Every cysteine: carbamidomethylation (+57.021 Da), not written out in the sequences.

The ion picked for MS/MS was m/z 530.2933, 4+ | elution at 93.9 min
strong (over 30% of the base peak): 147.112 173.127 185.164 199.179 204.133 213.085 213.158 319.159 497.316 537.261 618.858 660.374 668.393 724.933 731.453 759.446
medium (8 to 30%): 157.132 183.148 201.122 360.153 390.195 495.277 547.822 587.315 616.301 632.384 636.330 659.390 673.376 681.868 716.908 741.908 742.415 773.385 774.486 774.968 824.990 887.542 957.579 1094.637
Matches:
1. RILNYVKPDFVHVFADGK | 99%
Modified residues: none
Elemental formula: C100H152N26O25
Monoisotopic mass: 2117.1422 Da
Cleavages seen: 11 of 17
Assigned peaks:
* 147.11 = y1
* 204.13 = y2
* 213.09 = internal PD
* 319.16 = y3
* 360.15 = internal PDF
* 390.20 = y4
* 497.32 = b4
* 537.26 = y5
* 616.30 = y11(2+)
* 632.38 = a5
* 636.33 = y6
* 660.37 = b5
* 673.38 = b11(2+)
* 731.45 = a6
* 741.91 = b12(2+)
* 742.42 = b6-NH3
* 759.45 = b6
* 773.39 = y7
* 887.54 = b7

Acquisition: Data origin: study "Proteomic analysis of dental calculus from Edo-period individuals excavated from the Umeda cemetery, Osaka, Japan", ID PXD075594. Calculus (<10 mg) decalcified with EDTA (Tryps-IN protocol); EDTA supernatant and washed pellet fractions digested with trypsin and Lys-C, C18 StageTip cleanup; LC-MS/MS on Orbitrap Q Exactive Plus. Recorded for this sample: organism: Homo sapiens; material: dental calculus (archaeological). The protease here was trypsin. Mass spectrometer Q Exactive Plus, fragmentation HCD.